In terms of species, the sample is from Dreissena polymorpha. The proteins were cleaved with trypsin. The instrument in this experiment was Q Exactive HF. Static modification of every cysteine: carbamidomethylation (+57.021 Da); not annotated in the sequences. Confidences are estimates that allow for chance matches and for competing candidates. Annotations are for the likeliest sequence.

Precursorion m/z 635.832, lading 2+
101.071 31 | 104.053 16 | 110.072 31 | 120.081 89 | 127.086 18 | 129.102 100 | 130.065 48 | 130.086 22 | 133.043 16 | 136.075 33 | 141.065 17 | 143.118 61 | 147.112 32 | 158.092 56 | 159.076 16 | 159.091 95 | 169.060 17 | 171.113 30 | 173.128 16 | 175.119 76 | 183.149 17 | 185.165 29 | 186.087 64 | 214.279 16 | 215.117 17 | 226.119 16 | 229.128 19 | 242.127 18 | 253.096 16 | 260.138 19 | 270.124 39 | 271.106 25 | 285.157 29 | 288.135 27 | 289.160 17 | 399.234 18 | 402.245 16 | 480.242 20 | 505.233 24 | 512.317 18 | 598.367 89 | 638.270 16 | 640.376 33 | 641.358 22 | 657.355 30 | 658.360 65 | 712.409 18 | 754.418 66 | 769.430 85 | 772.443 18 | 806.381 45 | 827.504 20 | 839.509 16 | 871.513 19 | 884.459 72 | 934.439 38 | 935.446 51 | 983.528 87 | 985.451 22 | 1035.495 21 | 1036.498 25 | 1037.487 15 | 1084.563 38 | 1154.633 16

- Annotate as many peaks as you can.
  m/z 159.091: Imm-W
m/z 598.367: y5
m/z 983.528: y9
m/z 769.430: y7
m/z 175.119: y1
m/z 884.459: y8
m/z 158.092: y1-NH3
m/z 270.124: b2-H2O
m/z 1084.563: y10
m/z 288.135: b2
m/z 260.138: a2
m/z 712.409: y6
m/z 289.160: y2
m/z 402.245: y3

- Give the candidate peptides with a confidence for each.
  WTVDGNPVINR
How sure: almost certain, 99%
Probable co-eluting peptide: LRELQNLTGAGIMNSER (3+), giving b3 399.234, y4 505.233, b4 512.317, b5 640.376, b6 754.418, y7 806.381, y9 934.439, y10 1035.495